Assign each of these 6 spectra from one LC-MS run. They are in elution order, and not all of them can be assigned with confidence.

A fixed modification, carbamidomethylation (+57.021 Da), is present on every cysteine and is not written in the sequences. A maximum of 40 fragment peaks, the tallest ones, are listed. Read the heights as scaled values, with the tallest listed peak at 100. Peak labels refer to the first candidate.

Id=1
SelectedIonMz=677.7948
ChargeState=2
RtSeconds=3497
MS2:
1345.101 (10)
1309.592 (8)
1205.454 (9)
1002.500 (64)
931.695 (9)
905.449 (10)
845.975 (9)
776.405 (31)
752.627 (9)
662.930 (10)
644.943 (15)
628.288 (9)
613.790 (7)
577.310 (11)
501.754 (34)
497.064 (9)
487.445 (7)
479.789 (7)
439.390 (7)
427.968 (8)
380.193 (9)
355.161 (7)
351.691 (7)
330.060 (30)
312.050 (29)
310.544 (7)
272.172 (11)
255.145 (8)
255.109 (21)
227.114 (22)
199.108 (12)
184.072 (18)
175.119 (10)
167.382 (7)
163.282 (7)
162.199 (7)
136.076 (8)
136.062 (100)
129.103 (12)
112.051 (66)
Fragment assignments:
1002.50  y10
501.75  y10++
776.41  y8
255.11  b4-H3PO4
184.07  b3-H3PO4
272.17  y2
577.31  y5
175.12  y1
905.45  y9
380.19  y8-NH3++
255.15  y2-NH3
136.08  Y immonium
355.16  int APEG
Possible sequences:
* GGS(ph)APEGAAYAAPR: almost certain
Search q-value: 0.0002; Protein: Catenin delta-2 (Ctnnd2, O35927); Species: Mus musculus

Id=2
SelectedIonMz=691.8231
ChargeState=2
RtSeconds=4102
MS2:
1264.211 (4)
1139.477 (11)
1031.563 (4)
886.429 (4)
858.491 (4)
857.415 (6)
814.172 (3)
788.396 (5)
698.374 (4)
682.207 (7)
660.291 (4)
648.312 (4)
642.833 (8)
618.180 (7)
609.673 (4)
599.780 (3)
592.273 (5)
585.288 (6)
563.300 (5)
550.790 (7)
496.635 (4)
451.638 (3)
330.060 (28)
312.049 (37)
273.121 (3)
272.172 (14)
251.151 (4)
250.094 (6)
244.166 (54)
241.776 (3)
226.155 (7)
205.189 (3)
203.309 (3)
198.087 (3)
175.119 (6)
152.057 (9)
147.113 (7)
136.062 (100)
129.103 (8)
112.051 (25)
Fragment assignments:
244.17  y2
1139.48  b10
129.10  y1-H2O
642.83  parent-H3PO4++
550.79  y10-H3PO4++
147.11  y1
226.16  y2-H2O
585.29  y5
648.31  y11++
698.37  y6
1031.56  y9
599.78  y10++
Possible sequences:
* SPS(ph)PVHLPEDPK: almost certain
Protein: La-related protein 4B (Larp4b, Q6A0A2); Species: Mus musculus

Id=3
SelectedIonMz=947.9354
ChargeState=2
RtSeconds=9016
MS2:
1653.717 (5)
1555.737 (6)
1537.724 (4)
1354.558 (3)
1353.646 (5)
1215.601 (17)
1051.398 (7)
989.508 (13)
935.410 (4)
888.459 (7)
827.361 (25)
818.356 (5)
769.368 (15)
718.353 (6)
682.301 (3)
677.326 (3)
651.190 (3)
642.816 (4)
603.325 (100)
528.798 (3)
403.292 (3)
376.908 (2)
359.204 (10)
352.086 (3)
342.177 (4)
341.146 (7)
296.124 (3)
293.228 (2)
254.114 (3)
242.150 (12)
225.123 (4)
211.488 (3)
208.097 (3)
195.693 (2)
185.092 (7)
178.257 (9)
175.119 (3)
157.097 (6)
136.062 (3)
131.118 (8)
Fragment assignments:
603.33  y5
827.36  y15++
1215.60  y11
989.51  y9
242.15  b2
359.20  y3
888.46  y8
185.09  int PS
157.10  int PS-CO
718.35  y6
1555.74  y15-H3PO4
1653.72  y15
818.36  y15-H2O++
342.18  y3-NH3
225.12  b2-NH3
642.82  y12-H3PO4++
175.12  y1
Possible sequences:
* LQPSSS(ph)PETGLDPFPSR: highly likely
Protein: Ataxin-2-like protein (Atxn2l, Q7TQH0); Species: Mus musculus

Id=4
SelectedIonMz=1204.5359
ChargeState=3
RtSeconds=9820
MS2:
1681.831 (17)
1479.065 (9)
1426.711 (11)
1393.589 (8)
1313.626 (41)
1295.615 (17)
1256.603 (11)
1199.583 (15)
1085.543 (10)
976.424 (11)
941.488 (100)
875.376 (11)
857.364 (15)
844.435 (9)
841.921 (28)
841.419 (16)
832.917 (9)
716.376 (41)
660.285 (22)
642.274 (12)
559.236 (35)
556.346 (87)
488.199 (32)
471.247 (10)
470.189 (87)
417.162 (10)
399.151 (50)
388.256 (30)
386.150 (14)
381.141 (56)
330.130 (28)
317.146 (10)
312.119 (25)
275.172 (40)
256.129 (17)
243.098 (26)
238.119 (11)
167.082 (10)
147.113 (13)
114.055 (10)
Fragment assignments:
941.49  y10
470.19  b5-H2O
556.35  y6
399.15  b4-H2O
1313.63  y16
716.38  y7
275.17  y3
559.24  b6
488.20  b5
388.26  y4
330.13  b3
841.92  y20++ iso1
243.10  b2
312.12  b3-H2O
660.29  b7
256.13  int PSA
1681.83  y20
1295.62  y16-H2O
841.42  y20++
857.36  b9-H3PO4
1199.58  y14
386.15  int PGAC
147.11  y1
642.27  b7-H2O
238.12  int PSA-H2O
1256.60  y15
1426.71  y17
471.25  y10++
114.06  b1
317.15  int SSAA
1085.54  y12
417.16  b4
844.44  y9
Possible sequences:
* (ac)-AESSAATQS(ph)PSVSSSSSGAEPSALGGGGGSPGACPALGAK: less likely
* (ac)-AESSAATQSPS(ph)VSSSSSGAEPSALGGGGGSPGACPALGAK: less likely
* (ac)-AESSAATQSPSVS(ph)SSSSGAEPSALGGGGGSPGACPALGAK: less likely
* (ac)-AESSAATQSPSVSSS(ph)SSGAEPSALGGGGGSPGACPALGAK: less likely
Same sequence; the site is what is uncertain.

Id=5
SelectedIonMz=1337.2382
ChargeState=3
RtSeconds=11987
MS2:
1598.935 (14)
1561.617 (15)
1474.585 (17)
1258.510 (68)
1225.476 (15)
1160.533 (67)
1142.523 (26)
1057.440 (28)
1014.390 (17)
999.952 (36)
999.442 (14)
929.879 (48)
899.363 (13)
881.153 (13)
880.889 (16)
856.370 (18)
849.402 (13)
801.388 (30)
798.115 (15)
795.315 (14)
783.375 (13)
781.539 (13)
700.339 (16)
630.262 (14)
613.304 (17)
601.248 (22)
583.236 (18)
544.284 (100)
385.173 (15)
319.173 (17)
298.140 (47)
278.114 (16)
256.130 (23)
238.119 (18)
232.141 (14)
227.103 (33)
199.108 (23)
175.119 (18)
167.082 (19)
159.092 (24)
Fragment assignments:
544.28  y5
1258.51  y11
1160.53  y11-H3PO4
929.88  y17++
298.14  int APE
227.10  int EP
801.39  y8-H3PO4
1057.44  y20++
159.09  W immonium
256.13  int PSA
199.11  int EP-CO
601.25  int PEASSE
175.12  y1
238.12  int PSA-H2O
319.17  y3
613.30  y6-H3PO4
1014.39  y9
1474.59  y13
880.89  y17-H3PO4++
700.34  y7-H3PO4
385.17  int EPSA
1561.62  y14
232.14  y2
899.36  y8
Possible sequences:
* VLGDAYSELSENSESWEPSAPEASSEPFDTSS(ph)PQSGR: highly likely
Protein: Zinc fingers and homeoboxes protein 3 (Zhx3, Q8C0Q2); Species: Mus musculus

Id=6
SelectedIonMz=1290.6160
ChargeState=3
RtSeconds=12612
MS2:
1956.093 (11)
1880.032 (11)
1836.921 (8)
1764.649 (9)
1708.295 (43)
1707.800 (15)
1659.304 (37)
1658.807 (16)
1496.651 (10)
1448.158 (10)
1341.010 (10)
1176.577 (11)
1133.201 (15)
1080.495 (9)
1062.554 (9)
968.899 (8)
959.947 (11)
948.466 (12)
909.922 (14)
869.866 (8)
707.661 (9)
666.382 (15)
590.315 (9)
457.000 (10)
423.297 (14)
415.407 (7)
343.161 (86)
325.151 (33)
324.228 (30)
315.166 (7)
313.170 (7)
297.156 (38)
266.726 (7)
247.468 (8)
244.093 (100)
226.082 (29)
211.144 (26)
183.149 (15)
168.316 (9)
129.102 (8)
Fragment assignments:
244.09  b2
343.16  b3
1708.30  y30++ iso1
1659.30  y30-H3PO4++ iso1
325.15  b3-H2O
324.23  int IPL
226.08  b2-H2O
211.14  int IP
1658.81  y30-H3PO4++
183.15  int IP-CO
666.38  b6
1707.80  y30++
423.30  int VIPL
948.47  y8
1176.58  y10
959.95  y17++
1496.65  y26++
590.32  y5
129.10  y1-H2O
315.17  a3
Possible sequences:
* ENVIPLLVTS(ph)NSDQFLTTPDGDEKDITQENSELK: less likely
* ENVIPLLVTSNS(ph)DQFLTTPDGDEKDITQENSELK: less likely
* ENVIPLLVTSNSDQFLT(ph)TPDGDEKDITQENSELK: less likely
* ENVIPLLVT(ph)SNSDQFLTTPDGDEKDITQENSELK: less likely
Same sequence; the site is what is uncertain.

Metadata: In terms of species, the sample is from Mus musculus. The study asks how loss of the nuclear-envelope phosphatase CTDNEP1 drives MYC-amplified medulloblastoma. Label-free phosphoproteomics compared primary cerebellar neural progenitor cells from Ctdnep1 conditional knockout mice with control mice to find candidate CTDNEP1 substrates. Recorded for this sample: material: cerebellar neural progenitor cells (primary culture); extract: phosphopeptides. The protein sample was treated with trypsin for digestion. Mass spectrometer: LTQ Orbitrap Elite.